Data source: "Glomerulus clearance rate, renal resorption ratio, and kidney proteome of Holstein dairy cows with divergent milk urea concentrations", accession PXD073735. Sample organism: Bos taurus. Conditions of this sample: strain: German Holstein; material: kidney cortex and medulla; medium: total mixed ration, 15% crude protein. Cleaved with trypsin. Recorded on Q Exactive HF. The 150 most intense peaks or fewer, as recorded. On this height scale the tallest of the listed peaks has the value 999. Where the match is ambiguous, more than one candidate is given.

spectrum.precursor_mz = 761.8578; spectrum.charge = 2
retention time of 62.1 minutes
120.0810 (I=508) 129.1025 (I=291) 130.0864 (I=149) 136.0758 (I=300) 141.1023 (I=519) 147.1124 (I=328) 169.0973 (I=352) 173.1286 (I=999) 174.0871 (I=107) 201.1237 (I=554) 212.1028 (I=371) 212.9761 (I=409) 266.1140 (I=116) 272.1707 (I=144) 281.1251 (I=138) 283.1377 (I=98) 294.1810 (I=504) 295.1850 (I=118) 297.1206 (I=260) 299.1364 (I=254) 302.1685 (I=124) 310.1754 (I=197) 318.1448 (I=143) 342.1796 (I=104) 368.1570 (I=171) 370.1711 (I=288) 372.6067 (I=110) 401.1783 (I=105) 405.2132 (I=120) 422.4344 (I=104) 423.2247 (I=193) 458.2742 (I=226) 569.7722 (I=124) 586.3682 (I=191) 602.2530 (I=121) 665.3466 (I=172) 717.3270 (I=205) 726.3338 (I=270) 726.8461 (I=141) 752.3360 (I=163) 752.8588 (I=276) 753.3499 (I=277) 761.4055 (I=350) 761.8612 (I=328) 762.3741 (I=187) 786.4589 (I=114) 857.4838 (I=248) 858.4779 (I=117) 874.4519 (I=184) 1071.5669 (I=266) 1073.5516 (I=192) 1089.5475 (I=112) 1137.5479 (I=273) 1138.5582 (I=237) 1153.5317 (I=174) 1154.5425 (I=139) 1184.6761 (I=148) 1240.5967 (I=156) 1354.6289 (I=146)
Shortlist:
#1 APNSPDM[+31.9898]LEIEFK [85%]
Elemental formula: C66H103N15O24S
Theoretical neutral mass: 1521.7021 Da
Precursor error: -0.7 ppm
Bond coverage: 8 of 12
Protein: Argininosuccinate synthase (ASS1, P14568)
Assignments: 147.11 -> y1+, 294.18 -> y2+, 423.22 -> y3+, 665.35 -> y5+, 1153.53 -> y9+, 1240.60 -> y10+, 1354.63 -> y11+, 726.33 -> y12++, 169.10 -> b2+, 283.14 -> b3+, 370.17 -> b4+, 129.10 -> y1-H2O+, 130.09 -> y1-NH3+, 405.21 -> y3-H2O+, 717.33 -> y12-H2O++, 266.11 -> b3-NH3+, 141.10 -> a2+, 752.86 -> precursor-H2O++, 753.35 -> precursor-NH3++, 761.86 -> precursor++, 281.13 -> int PNS-H2O, 299.14 -> int PNS, 120.08 -> immonium F, 295.19 -> y2+ isotope, 1154.54 -> y9+ isotope